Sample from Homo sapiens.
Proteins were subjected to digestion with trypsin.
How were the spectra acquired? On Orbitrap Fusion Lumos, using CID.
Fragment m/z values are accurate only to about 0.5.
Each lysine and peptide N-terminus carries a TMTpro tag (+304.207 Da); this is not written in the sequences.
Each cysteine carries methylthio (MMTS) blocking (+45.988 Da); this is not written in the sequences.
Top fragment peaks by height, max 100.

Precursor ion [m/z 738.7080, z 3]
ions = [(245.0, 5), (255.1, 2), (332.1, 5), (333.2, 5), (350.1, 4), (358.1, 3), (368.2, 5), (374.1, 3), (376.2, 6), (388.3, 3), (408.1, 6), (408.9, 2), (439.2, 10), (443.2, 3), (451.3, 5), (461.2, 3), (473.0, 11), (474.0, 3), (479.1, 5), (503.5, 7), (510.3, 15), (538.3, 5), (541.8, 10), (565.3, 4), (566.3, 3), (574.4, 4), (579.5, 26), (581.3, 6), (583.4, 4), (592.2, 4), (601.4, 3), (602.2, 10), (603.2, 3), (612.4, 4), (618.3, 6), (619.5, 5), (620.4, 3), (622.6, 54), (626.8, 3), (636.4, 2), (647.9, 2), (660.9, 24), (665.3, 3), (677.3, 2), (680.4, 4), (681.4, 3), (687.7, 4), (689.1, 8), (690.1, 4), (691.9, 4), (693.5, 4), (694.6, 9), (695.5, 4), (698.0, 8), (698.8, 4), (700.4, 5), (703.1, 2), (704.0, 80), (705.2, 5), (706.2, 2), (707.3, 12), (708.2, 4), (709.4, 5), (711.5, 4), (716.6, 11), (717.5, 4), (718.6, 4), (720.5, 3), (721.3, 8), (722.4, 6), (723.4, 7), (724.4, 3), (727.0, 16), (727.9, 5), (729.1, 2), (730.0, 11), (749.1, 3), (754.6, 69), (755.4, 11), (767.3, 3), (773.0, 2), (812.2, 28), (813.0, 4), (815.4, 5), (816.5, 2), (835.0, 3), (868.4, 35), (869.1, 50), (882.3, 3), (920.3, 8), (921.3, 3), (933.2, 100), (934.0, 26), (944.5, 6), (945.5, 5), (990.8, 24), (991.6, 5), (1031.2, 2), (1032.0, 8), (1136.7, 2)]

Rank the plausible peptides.
APQDVEMKDLEDES
Confidence in the match: almost certain

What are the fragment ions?
350.1 y3, 376.2 b1, 473.0 b6^2+ or b2, 479.1 y4, 592.2 y5, 601.4 b3, 707.3 y6, 708.2 y6 13C, 716.6 b4, 717.5 b4 13C, 754.6 b8^2+, 812.2 b9^2+, 815.4 b5, 816.5 b5 13C, 868.4 b10^2+, 920.3 y13^2+, 933.2 b11^2+, 944.5 b6, 945.5 b6 13C, 990.8 b12^2+

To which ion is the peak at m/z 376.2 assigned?
Peak m/z 376.2 -> b1: the first residue (A), charge 1+.

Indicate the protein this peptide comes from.
Uncharacterized protein C11orf98 (C11orf98, E9PRG8), residues 110 to 123.

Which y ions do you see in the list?
y3, y4, y5, y6 and y13.

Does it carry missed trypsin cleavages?
The sequence shows 1: after K8.